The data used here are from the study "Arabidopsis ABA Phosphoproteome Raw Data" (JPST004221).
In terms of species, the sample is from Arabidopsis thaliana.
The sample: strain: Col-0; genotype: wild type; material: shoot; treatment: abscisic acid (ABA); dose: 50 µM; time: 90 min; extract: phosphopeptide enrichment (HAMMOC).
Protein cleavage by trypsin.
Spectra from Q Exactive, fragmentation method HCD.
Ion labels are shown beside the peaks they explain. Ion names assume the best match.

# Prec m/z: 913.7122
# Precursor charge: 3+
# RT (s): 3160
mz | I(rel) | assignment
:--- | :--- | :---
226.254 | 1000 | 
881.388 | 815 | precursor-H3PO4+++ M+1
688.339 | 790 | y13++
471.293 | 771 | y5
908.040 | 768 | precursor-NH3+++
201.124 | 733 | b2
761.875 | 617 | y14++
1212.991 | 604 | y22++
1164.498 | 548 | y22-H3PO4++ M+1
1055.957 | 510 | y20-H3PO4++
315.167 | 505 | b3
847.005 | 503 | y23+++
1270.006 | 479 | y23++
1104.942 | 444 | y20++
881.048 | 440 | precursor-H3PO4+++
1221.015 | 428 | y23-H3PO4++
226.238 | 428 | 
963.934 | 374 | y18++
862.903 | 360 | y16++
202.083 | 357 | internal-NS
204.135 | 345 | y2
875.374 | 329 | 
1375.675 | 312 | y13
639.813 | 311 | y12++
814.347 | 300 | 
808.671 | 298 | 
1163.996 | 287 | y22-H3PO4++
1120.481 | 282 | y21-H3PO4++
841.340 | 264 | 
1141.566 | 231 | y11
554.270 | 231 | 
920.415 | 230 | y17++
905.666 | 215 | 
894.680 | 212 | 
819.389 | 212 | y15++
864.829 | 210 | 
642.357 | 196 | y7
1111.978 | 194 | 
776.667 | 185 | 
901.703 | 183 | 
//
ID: SINSES[Phospho]DSDSDFPHENQQGNPGLGK, probability 0.95 / SINSESDS[Phospho]DSDFPHENQQGNPGLGK, probability 0.05
The fragments leave the site open.
Formula: C108H164N33O49P; Calculated monoisotopic mass: 2738.1093 Da; Error: +2.0 ppm; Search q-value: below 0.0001; Measured neutral mass: 2738.115 Da; Order not shown by the fragments: S1-I2, S4-E5, S6-D7, E15-Q18, G19-N20, P21-L23, G24-K25